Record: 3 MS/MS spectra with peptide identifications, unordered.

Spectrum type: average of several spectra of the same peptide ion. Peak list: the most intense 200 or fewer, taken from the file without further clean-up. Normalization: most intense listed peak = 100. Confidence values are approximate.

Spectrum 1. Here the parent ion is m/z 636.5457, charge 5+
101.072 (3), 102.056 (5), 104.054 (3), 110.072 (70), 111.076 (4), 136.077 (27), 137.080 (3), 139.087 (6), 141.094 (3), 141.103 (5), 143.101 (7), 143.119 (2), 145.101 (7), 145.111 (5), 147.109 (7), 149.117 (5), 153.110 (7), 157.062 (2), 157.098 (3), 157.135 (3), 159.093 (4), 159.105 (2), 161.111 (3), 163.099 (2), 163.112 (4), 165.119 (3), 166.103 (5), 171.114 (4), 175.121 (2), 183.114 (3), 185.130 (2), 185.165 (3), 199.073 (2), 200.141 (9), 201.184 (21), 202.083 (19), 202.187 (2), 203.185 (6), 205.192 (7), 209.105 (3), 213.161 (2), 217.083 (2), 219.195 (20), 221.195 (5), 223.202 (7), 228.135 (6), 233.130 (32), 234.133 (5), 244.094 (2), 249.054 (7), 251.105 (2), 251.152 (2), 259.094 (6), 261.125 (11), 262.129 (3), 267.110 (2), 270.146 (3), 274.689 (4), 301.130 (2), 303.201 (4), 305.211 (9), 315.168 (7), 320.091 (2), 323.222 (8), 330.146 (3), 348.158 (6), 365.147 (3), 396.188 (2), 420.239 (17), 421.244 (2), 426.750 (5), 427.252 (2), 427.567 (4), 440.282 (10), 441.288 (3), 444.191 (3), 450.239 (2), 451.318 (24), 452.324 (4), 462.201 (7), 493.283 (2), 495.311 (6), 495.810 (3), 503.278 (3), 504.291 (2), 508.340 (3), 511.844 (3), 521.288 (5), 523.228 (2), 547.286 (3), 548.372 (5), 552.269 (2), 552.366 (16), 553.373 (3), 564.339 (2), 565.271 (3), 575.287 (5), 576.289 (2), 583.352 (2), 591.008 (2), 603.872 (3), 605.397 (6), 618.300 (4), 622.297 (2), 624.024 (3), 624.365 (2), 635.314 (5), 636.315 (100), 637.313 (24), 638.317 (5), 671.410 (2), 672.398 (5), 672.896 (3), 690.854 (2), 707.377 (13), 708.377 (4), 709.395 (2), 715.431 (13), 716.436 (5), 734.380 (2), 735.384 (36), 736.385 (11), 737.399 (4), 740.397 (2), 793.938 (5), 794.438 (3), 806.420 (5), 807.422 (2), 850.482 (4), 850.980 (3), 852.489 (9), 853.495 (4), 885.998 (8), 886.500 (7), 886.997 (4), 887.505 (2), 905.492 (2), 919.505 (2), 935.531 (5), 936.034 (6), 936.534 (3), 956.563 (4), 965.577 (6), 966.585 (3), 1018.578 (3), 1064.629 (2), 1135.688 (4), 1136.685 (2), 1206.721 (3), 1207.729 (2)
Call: [iTRAQ8plex]-DTDVPYSNIVALNEHAAVLHYTK[iTRAQ8plex] (99%)
Molecular formula: C129[13C]14H224N36[15N]2O43; Intensity explained: 42%; Protein: Xaa-Pro dipeptidase (pepQ, P21165); Protein positions: 209-231; Protein's organism: Escherichia coli; Order not shown by the fragments: D3-V4, P5-I9, N13-E14
Peak annotations: 102.056 is immonium E; 110.072 is immonium H; 111.076 is immonium H M+1; 136.077 is immonium Y; 137.080 is immonium Y M+1; 305.211 is cleaved tag; 315.168 is internal-SNI; 330.146 is internal-PYS-18; 348.158 is internal-PYS; 365.147 is internal-YSN; 420.239 is b1; 421.244 is b1 M+1; 426.750 is y4^2; 427.252 is y4^2 M+1; 451.318 is y1; 452.324 is y1 M+1; 462.201 is internal-PYSN; 503.278 is b2-18; 521.288 is b2; 552.366 is y2; 553.373 is y2 M+1; 575.287 is internal-PYSNI; 576.289 is internal-PYSNI M+1; 591.008 is y13^3; 603.872 is y8^2; 618.300 is b3-18; 624.024 is y14^3; 624.365 is y14^3 M+1; 672.398 is y9^2; 672.896 is y9^2 M+1; 715.431 is y3; 716.436 is y3 M+1; 735.384 is b4; 736.385 is b4 M+1; 737.399 is b4 M+2; 793.938 is y11^2; 794.438 is y11^2 M+1; 850.482 is y12^2; 850.980 is y12^2 M+1; 852.489 is y4; 853.495 is y4 M+1; 885.998 is y13^2; 886.500 is y13^2 M+1; 886.997 is y13^2 M+2; 887.505 is y13^2 M+3; 935.531 is y14^2; 936.034 is y14^2 M+1; 936.534 is y14^2 M+2; 965.577 is y5; 966.585 is y5 M+1; 1064.629 is y6; 1135.688 is y7; 1136.685 is y7 M+1; 1206.721 is y8; 1207.729 is y8 M+1

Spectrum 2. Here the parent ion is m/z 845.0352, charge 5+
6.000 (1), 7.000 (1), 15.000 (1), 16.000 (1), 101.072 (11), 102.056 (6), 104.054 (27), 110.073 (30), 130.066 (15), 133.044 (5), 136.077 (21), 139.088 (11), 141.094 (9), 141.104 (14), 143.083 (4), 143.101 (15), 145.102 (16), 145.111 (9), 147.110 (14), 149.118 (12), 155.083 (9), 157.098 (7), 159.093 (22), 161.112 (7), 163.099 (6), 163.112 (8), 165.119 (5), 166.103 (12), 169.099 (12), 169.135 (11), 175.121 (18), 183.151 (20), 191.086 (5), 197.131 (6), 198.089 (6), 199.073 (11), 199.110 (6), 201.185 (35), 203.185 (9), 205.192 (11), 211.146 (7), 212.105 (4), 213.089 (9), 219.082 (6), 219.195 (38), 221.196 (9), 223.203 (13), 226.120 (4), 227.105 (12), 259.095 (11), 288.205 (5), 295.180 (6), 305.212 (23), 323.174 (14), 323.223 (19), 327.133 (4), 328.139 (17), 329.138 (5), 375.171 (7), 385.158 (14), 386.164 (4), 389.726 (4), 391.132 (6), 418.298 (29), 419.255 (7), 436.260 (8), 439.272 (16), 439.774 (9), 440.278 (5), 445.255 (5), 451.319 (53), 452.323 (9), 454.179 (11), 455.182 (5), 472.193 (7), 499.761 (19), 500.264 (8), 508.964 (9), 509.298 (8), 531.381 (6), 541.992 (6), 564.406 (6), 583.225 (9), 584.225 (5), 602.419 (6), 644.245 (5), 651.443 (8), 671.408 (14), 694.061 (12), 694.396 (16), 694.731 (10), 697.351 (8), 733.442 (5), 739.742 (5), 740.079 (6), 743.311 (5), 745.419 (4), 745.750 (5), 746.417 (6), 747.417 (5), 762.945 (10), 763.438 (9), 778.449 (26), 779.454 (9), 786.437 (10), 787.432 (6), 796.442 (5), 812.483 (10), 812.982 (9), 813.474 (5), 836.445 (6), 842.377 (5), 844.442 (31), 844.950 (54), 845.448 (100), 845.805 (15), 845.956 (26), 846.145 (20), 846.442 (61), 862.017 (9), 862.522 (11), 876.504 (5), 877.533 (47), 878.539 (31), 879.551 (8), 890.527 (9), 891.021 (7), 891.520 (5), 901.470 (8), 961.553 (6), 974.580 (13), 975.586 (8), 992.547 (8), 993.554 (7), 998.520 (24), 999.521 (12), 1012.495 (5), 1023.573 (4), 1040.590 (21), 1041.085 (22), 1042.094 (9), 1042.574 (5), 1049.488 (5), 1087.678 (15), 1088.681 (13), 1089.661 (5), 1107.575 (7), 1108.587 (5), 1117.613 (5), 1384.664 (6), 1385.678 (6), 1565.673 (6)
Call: [iTRAQ8plex]-IIAVGHQHHLNVVGWN[Deamidated]PGPALSVSMGDMPDDGYK[iTRAQ8plex] (90%)
Molecular formula: C174[13C]14H290N50[15N]2O54S2; Intensity explained: 28%; Order not shown by the fragments: V4-N11, W15-M28, G32-Y33
Peak annotations: 101.072 is immonium Q; 104.054 is immonium M; 110.073 is immonium H; 136.077 is immonium Y; 159.093 is immonium W; 226.120 is internal-GPA; 305.212 is cleaved tag; 323.174 is internal-PGPA; 375.171 is internal-VSMG; 391.132 is internal-SMGD; 418.298 is b1; 436.260 is internal-PGPAL; 451.319 is y1; 452.323 is y1 M+1; 499.761 is y6^2; 500.264 is y6^2 M+1; 508.964 is b11^3; 509.298 is b11^3 M+1; 531.381 is b2; 541.992 is b12^3; 602.419 is b3; 671.408 is y3; 762.945 is b11^2; 763.438 is b11^2 M+1; 786.437 is y4; 787.432 is y4 M+1; 812.483 is b12^2; 812.982 is b12^2 M+1; 813.474 is b12^2 M+2; 862.017 is b13^2; 862.522 is b13^2 M+1; 890.527 is b14^2; 891.021 is b14^2 M+1; 891.520 is b14^2 M+2; 901.470 is y5; 974.580 is b15-18^2; 998.520 is y6; 999.521 is y6 M+1; 1107.575 is b29^3

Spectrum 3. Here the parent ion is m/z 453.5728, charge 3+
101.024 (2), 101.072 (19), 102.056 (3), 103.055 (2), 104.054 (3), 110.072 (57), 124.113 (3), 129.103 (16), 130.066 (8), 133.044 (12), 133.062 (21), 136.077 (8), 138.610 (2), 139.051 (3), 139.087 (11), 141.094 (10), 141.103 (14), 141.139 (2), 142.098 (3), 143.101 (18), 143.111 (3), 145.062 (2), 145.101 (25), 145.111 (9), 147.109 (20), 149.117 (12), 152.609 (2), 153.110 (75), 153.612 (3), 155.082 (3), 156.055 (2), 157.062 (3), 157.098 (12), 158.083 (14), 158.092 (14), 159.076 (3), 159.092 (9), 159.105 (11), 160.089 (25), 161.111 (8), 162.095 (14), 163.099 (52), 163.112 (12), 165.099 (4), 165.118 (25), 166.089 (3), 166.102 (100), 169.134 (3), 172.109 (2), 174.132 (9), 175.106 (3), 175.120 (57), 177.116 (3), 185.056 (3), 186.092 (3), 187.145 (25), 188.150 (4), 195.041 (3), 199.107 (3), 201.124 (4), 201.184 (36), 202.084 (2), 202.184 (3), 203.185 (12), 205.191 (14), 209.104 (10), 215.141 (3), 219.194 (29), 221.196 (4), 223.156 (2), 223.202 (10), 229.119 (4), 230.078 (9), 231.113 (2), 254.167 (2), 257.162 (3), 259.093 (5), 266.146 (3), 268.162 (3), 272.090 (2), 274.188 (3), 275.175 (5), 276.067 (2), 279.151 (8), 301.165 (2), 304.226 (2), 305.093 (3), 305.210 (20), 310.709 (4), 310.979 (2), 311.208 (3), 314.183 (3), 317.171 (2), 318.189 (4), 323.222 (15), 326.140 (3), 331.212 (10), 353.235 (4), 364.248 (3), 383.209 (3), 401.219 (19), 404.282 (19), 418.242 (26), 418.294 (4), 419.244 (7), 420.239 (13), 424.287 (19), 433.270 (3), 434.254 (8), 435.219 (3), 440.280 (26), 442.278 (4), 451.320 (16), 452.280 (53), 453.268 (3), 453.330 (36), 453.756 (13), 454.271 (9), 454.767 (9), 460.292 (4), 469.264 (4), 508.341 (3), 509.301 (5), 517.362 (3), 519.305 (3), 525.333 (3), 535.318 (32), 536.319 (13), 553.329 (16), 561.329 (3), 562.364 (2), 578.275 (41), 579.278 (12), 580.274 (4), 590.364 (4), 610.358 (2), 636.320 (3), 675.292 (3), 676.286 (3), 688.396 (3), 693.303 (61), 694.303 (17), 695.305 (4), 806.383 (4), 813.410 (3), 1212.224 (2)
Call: [iTRAQ8plex]-FTIDC[Carbamidomethyl]SGVR (99%)
Molecular formula: C51[13C]7H95N16[15N]O18S; Intensity explained: 25%; Protein: Ubiquinone/menaquinone biosynthesis C-methyltransferase UbiE (ubiE, P0A887); Protein positions: 54-62; Protein's organism: Escherichia coli; Order not shown by the fragments: F1-T2
Peak annotations: 133.044 is immonium C(cam); 158.092 is y1-17; 175.120 is y1; 257.162 is y2-17; 274.188 is y2; 305.093 is internal-C[Carbamidomethyl]SG; 305.210 is cleaved tag; 314.183 is y3-17; 331.212 is y3; 401.219 is y4-17; 418.242 is y4; 419.244 is y4 M+1; 424.287 is a1; 525.333 is a2; 535.318 is b2-18; 536.319 is b2-18 M+1; 553.329 is b2; 578.275 is y5; 579.278 is y5 M+1; 580.274 is y5 M+2; 675.292 is y6-18; 676.286 is y6-17; 693.303 is y6; 694.303 is y6 M+1; 695.305 is y6 M+2; 806.383 is y7

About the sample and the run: Biological source: Escherichia coli. Fragmentation was done with HCD.